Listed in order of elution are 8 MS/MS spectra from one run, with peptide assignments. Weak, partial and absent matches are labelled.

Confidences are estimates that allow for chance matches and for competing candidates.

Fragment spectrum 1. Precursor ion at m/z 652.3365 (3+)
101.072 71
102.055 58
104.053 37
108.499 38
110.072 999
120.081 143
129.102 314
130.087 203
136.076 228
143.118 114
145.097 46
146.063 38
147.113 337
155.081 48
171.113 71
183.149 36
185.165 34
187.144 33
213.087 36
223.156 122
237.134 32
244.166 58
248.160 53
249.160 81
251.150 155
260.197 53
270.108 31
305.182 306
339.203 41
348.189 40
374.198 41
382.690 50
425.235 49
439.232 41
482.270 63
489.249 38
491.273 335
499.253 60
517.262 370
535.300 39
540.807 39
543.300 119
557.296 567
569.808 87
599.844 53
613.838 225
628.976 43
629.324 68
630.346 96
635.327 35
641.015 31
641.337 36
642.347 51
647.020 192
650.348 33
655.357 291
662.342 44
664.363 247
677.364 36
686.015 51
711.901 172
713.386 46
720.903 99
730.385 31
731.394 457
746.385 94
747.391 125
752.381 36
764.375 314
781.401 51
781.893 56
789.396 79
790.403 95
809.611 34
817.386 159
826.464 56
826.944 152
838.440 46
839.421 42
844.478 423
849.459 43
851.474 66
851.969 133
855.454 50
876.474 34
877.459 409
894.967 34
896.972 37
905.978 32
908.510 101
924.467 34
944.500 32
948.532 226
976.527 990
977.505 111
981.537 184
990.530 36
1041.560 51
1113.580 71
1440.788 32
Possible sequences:
#1 (+42.01)-METVRSAPPGDGAAEALLK, probability 90%
Bond coverage: 7 of 18
Source protein: Fatty acid desaturase 6 (Fads6, Q80UG1)
Ion assignments: 102.055 E immonium, 104.053 M immonium, 129.102 y1-H2O, 130.087 y1-NH3, 146.063 a1, 147.113 y1, 187.144 y3^2+, 260.197 y2, 569.808 y12^2+, 789.396 a7, 817.386 b7, 826.944 y17^2+, 944.500 y10, 1041.560 y11
Probably mixed in: FPRYAEIVHLTLPDGTK/3 at m/z 653.02, with 248.160 y2, 305.182 y3, 517.262 y5, 630.346 y6, 635.327 b5, 731.394 y7, 764.375 b6, 844.478 y8, 877.459 b7, 976.527 b8, 981.537 y9, 1113.580 b9

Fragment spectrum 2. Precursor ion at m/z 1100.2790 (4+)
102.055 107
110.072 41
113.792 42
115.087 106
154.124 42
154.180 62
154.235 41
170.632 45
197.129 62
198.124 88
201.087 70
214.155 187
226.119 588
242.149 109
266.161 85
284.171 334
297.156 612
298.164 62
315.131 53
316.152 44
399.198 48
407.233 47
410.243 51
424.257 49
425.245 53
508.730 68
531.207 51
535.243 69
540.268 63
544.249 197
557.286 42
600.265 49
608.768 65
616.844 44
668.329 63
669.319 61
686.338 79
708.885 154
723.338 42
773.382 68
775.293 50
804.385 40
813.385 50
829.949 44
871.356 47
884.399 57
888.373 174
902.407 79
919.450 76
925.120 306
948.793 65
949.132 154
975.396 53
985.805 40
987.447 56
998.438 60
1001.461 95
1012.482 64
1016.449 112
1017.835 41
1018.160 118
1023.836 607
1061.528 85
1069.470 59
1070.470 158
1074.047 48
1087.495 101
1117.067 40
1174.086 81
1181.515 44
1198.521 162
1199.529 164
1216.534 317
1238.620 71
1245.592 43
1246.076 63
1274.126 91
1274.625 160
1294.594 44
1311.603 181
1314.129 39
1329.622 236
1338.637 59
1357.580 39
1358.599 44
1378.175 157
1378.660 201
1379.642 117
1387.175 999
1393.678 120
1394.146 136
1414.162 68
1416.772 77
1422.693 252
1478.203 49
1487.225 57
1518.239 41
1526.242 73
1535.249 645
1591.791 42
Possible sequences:
#1 QISIDESENAELPQAPEAENSTEQELEPSPPLRQLEDHK, probability 99%
Bond coverage: 21 of 38
Source protein: Inositol 1,4,5-trisphosphate-gated calcium channel ITPR1 (Itpr1, P11881)
Ion assignments: 102.055 E immonium, 110.072 H immonium, 198.124 internal PQ-CO, 201.087 internal AE, 214.155 a2, 226.119 internal PQ, 242.149 b2, 266.161 y2-H2O, 284.171 y2, 297.156 internal PQA, 315.131 internal ENA, 316.152 internal SID, 399.198 y3, 410.243 internal LPQA, 424.257 b4-H2O, 425.245 b4-NH3, 540.268 b5-NH3, 557.286 b5, 616.844 y10^2+, 668.329 b6-H2O, 669.319 b6-NH3, 686.338 b6, 708.885 y12^2+, 773.382 b7, 829.949 y14^2+, 884.399 b8-H2O, 902.407 b8, 925.120 y24^3+, 948.793 y25^3+, 949.132 y25^3+ 13C, 998.438 b9-H2O, 1016.449 b9, 1023.836 y27^3+, 1061.528 y28^3+, 1069.470 b10-H2O, 1070.470 b10-NH3, 1087.495 b10, 1117.067 y19^2+, 1174.086 y20^2+, 1198.521 b11-H2O, 1199.529 b11-NH3, 1216.534 b11, 1238.620 y21^2+, 1274.126 y22^2+, 1274.625 y22^2+ 13C, 1311.603 b12-H2O, 1329.622 b12, 1338.637 y23^2+, 1378.175 y24-H2O^2+, 1378.660 y24-NH3^2+, 1387.175 y24^2+, 1414.162 y25-NH3^2+, 1416.772 y12, 1422.693 y25^2+, 1478.203 y26-NH3^2+, 1526.242 y27-H2O^2+, 1535.249 y27^2+, 1591.791 y28^2+

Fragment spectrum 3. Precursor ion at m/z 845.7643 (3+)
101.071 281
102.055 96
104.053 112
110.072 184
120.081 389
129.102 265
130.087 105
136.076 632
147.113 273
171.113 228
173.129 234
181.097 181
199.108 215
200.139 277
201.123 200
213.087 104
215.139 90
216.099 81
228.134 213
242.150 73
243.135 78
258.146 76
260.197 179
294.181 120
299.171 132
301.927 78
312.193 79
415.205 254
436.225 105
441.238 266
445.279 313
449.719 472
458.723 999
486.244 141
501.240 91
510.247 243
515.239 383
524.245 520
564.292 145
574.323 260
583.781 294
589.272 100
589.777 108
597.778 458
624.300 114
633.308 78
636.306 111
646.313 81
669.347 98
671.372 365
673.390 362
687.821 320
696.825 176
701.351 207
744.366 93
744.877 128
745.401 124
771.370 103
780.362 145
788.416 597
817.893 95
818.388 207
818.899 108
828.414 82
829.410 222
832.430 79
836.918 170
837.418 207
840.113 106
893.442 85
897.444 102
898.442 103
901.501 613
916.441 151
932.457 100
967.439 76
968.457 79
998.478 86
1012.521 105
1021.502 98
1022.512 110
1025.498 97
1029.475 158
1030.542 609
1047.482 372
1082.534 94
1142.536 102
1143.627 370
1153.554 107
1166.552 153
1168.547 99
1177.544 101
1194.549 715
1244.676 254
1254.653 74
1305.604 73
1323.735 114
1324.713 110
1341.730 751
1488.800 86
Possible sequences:
#1 NLAHQHQSMFPTLEIDVEGQLK, probability 99%
Bond coverage: 18 of 21
Source protein: Adenylosuccinate synthetase isozyme 1 (Adss1, P28650)
Ion assignments: 101.071 Q immonium, 102.055 E immonium, 104.053 M immonium, 110.072 H immonium, 120.081 F immonium, 129.102 y1-H2O, 130.087 y1-NH3, 147.113 y1, 171.113 internal PT-CO, 181.097 internal PT-H2O, 199.108 internal PT, 200.139 a2, 215.139 internal TL, 216.099 internal QS, 228.134 b2, 242.150 internal QL, 243.135 internal LE, 260.197 y2, 294.181 internal PTL-H2O, 299.171 b3, 312.193 internal PTL, 415.205 b7^2+, 441.238 internal PTLE, 445.279 y4, 449.719 b8-H2O^2+, 458.723 b8^2+, 515.239 b9-H2O^2+, 524.245 b9^2+, 564.292 b5, 574.323 y5, 597.778 b10^2+, 669.347 internal PTLEID, 671.372 y12^2+, 673.390 y6, 687.821 b12-H2O^2+, 696.825 b12^2+, 701.351 b6, 744.366 b13-H2O^2+, 788.416 y7, 817.893 b14^2+, 829.410 b7, 901.501 y8, 916.441 b8, 1029.475 b9-H2O, 1030.542 y9, 1047.482 b9, 1143.627 y10, 1166.552 a10, 1194.549 b10, 1244.676 y11, 1324.713 y12-NH3, 1341.730 y12, 1488.800 y13

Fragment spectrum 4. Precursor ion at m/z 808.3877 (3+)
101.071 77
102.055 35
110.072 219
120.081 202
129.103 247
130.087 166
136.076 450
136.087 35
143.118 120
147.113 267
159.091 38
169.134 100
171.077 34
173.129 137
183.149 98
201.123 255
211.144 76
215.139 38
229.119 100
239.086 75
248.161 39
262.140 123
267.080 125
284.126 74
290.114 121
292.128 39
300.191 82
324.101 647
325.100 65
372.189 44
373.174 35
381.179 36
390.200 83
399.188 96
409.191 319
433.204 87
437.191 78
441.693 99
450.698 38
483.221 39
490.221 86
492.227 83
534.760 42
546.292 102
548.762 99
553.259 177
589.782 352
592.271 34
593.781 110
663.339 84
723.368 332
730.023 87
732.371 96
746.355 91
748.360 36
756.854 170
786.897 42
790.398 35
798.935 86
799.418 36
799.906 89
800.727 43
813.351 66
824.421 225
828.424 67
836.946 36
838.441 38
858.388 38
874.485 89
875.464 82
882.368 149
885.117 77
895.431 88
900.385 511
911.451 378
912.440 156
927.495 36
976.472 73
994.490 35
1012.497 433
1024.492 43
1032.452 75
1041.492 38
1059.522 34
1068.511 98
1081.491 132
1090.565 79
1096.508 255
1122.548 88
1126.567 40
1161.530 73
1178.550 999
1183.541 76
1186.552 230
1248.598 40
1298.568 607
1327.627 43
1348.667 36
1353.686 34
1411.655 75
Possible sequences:
#1 (-17.03)-QGFPDRESPVSDLTSTGLYQDK, probability 99%
Bond coverage: 13 of 21
Source protein: Microtubule-associated protein 1B (Map1b, P14873)
Ion assignments: 101.071 Q immonium, 102.055 E immonium, 120.081 F immonium, 129.103 y1-H2O, 130.087 y1-NH3, 136.076 Y immonium, 147.113 y1, 201.123 internal DL-CO, 215.139 internal LT, 229.119 internal DL, 262.140 y2, 292.128 internal YQ, 372.189 y3-H2O, 373.174 y3-NH3, 390.200 y3, 399.188 internal PVSD, 441.693 b8-H2O^2+, 450.698 b8^2+, 490.221 b9-H2O^2+, 548.762 b10^2+, 553.259 y4, 592.271 b11^2+, 723.368 y6, 756.854 b14^2+, 813.351 b7, 824.421 y7, 882.368 b8-H2O, 900.385 b8, 911.451 y8, 994.490 y9-H2O, 1012.497 y9, 1068.511 a10, 1096.508 b10, 1183.541 b11, 1298.568 b12, 1327.627 y12, 1411.655 b13

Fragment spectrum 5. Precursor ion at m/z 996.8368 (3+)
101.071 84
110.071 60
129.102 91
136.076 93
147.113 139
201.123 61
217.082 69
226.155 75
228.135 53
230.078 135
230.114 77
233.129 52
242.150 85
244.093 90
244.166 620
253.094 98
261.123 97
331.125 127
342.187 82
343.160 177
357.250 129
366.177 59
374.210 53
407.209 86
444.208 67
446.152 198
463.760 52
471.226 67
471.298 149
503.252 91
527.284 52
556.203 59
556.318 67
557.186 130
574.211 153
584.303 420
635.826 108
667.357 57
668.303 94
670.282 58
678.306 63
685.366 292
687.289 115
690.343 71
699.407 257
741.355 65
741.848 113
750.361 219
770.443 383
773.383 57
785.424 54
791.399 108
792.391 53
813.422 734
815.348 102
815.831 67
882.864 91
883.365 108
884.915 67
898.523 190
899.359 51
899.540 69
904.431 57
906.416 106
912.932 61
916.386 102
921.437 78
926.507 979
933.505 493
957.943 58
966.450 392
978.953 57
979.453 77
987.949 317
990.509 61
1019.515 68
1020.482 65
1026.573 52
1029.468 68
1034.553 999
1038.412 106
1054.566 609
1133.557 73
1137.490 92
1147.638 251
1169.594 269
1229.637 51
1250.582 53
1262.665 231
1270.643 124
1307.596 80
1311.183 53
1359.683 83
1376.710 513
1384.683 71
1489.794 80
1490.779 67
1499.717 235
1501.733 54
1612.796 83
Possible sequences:
#1 NAREITQIQDTNDINDITYADLNLPK, probability 99%
Bond coverage: 20 of 25
Ion assignments: 101.071 Q immonium, 129.102 y1-H2O, 136.076 Y immonium, 147.113 y1, 217.082 internal DT, 226.155 y2-H2O, 228.135 internal IN, 230.078 internal ND, 230.114 internal TQ, 242.150 internal QI, 244.093 internal QD, 244.166 y2, 331.125 internal DTN, 342.187 b3, 343.160 internal NDI, 357.250 y3, 444.208 internal TNDI, 446.152 internal DTND, 463.760 b8^2+, 471.298 y4, 635.826 b11^2+, 667.357 b6-H2O, 685.366 b6, 699.407 y6, 741.355 b13-H2O^2+, 741.848 b13-NH3^2+, 750.361 b13^2+, 770.443 y7, 785.424 a7, 813.422 b7, 921.437 b16^2+, 926.507 b8, 933.505 y8, 1026.573 a9, 1034.553 y9, 1054.566 b9, 1147.638 y10, 1169.594 b10, 1262.665 y11, 1270.643 b11, 1359.683 y12-NH3, 1376.710 y12, 1384.683 b12, 1489.794 y13, 1499.717 b13, 1612.796 b14

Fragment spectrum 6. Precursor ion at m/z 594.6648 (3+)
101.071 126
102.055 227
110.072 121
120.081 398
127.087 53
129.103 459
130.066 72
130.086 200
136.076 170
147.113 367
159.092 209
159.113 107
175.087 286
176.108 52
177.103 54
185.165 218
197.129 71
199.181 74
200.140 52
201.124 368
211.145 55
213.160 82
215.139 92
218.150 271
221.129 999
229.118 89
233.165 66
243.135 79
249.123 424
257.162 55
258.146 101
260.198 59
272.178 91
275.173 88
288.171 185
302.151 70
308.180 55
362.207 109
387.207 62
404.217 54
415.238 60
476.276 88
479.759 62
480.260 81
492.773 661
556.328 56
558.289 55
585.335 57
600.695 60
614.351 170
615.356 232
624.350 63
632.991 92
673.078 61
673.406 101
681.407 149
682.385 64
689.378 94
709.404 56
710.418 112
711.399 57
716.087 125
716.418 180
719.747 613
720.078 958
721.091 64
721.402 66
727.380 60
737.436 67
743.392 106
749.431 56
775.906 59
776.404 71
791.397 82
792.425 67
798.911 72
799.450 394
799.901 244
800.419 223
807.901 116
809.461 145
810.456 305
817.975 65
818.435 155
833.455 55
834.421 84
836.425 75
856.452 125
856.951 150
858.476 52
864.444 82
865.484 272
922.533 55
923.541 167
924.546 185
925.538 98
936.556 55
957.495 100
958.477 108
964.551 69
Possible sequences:
#1 (-17.03)-QISVRGLAGVENVSELK, probability 90%
Bond coverage: 9 of 16
Source protein: Glycogen phosphorylase, muscle form (Pygm, Q9WUB3)
Ion assignments: 101.071 Q immonium, 102.055 E immonium, 129.103 y1-H2O, 130.086 y1-NH3, 147.113 y1, 197.129 a2, 260.198 y2, 288.171 y5^2+, 476.276 y4, 624.350 b6, 689.378 y6, 737.436 b7, 800.419 y7-H2O, 818.435 y7, 865.484 b9, 957.495 y9-NH3, 964.551 b10
Probably mixed in: EIRPALELLEPIEQK/3 at m/z 593.34, with 243.135 b2, 275.173 y2, 404.217 y3, 614.351 y5, 743.392 y6, 922.533 b8

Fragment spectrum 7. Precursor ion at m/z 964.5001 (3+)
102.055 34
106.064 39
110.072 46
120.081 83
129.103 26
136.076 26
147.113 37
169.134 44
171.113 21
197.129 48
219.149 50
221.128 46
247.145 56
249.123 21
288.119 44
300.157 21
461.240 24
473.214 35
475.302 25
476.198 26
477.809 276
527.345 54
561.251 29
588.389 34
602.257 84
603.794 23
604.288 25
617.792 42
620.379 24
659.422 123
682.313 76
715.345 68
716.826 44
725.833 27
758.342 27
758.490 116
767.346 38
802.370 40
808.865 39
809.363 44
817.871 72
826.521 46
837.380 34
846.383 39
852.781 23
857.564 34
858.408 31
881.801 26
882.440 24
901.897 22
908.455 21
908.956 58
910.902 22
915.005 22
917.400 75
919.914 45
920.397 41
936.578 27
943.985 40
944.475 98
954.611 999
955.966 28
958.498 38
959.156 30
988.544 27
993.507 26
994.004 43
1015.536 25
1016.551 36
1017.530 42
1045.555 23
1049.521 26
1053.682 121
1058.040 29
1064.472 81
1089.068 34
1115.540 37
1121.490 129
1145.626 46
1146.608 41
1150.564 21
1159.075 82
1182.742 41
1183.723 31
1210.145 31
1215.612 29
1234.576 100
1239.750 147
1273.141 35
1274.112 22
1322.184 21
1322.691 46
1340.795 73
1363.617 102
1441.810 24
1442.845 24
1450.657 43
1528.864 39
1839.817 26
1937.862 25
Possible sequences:
#1 TFSHELSDFGLESTTGEVPVVAIRTAK, probability 99%
Bond coverage: 23 of 26
Source protein: Protein disulfide-isomerase A3 (Pdia3, P27773)
Ion assignments: 102.055 E immonium, 110.072 H immonium, 120.081 F immonium, 129.103 y1-H2O, 147.113 y1, 169.134 internal VP-CO, 171.113 internal GL, 197.129 internal VP, 221.128 a2, 249.123 b2, 288.119 internal TGE, 300.157 internal GLE, 473.214 b4, 475.302 y4, 477.809 y9^2+, 527.345 y10^2+, 561.251 b10^2+, 588.389 y5, 602.257 b5, 617.792 b11^2+, 620.379 y12^2+, 659.422 y6, 682.313 b12^2+, 715.345 b6, 716.826 b13-H2O^2+, 725.833 b13^2+, 758.490 y7, 767.346 b14-H2O^2+, 802.370 b7, 817.871 b15-H2O^2+, 846.383 b16-H2O^2+, 852.781 y24^3+, 857.564 y8, 910.902 b17-H2O^2+, 917.400 b8, 919.914 b17^2+, 954.611 y9, 958.498 precursor-H2O^3+, 1045.555 y20^2+, 1053.682 y10, 1064.472 b9, 1089.068 y21^2+, 1121.490 b10, 1145.626 y22^2+, 1182.742 y11, 1210.145 y23^2+, 1234.576 b11, 1239.750 y12, 1322.184 y25^2+, 1322.691 y25^2+ 13C, 1340.795 y13, 1363.617 b12, 1450.657 b13, 1528.864 y15, 1937.862 b18

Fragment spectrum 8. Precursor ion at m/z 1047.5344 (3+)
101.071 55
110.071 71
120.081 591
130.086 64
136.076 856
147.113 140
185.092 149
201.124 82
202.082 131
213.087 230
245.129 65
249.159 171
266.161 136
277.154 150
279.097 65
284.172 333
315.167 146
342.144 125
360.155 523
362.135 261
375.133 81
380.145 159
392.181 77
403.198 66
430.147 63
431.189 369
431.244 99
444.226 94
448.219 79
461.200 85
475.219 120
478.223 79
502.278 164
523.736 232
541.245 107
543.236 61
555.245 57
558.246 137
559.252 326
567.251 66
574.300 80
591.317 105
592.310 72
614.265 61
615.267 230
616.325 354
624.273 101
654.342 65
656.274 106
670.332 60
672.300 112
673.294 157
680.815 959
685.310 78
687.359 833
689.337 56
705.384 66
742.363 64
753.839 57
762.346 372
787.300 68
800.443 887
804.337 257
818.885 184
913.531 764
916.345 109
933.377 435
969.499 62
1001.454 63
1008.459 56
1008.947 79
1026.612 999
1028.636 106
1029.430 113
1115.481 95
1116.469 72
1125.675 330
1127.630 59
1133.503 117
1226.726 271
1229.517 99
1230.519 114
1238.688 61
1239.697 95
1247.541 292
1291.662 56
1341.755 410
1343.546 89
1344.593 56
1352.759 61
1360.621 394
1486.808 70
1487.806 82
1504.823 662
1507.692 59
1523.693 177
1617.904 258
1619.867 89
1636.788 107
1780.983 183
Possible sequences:
#1 PDFAQNMEISNLYIYDTVLLLANAFHK, probability 65%
#2 DPFAQNMEISNLYIYDTVLLLANAFHK, probability 10%
These differ by one swap of neighbours.
Ion assignments for the first candidate: 101.071 Q immonium, 110.071 H immonium, 120.081 F immonium, 130.086 y1-NH3, 136.076 Y immonium, 147.113 y1, 185.092 a2, 201.124 internal IS, 202.082 internal SN, 213.087 b2, 249.159 internal LY-CO, 266.161 y2-H2O, 277.154 internal LY, 279.097 internal YD, 284.172 y2, 315.167 internal ISN, 342.144 b3-H2O, 360.155 b3, 362.135 internal YDT-H2O, 375.133 internal NME, 380.145 internal YDT, 392.181 internal IYD, 403.198 a4, 431.189 b4, 431.244 y3, 502.278 y4, 541.245 b5-H2O, 555.245 internal YIYD, 559.252 b5, 616.325 y5, 656.274 b6-NH3, 670.332 y6-NH3, 673.294 b6, 687.359 y6, 787.300 b7-NH3, 800.443 y7, 804.337 b7, 913.531 y8, 916.345 b8-NH3, 933.377 b8, 1026.612 y9, 1029.430 b9-NH3, 1115.481 b10-H2O, 1116.469 b10-NH3, 1125.675 y10, 1133.503 b10, 1226.726 y11, 1229.517 b11-H2O, 1230.519 b11-NH3, 1247.541 b11, 1291.662 y22^2+, 1341.755 y12, 1360.621 b12, 1486.808 y13-H2O, 1487.806 y13-NH3, 1504.823 y13, 1523.693 b13, 1617.904 y14, 1636.788 b14, 1780.983 y15

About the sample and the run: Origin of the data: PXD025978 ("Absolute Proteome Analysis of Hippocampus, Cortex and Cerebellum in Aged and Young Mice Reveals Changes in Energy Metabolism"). The sample was obtained from Mus musculus. Digestion of the proteins employed trypsin. Setup: Q Exactive HF, HCD.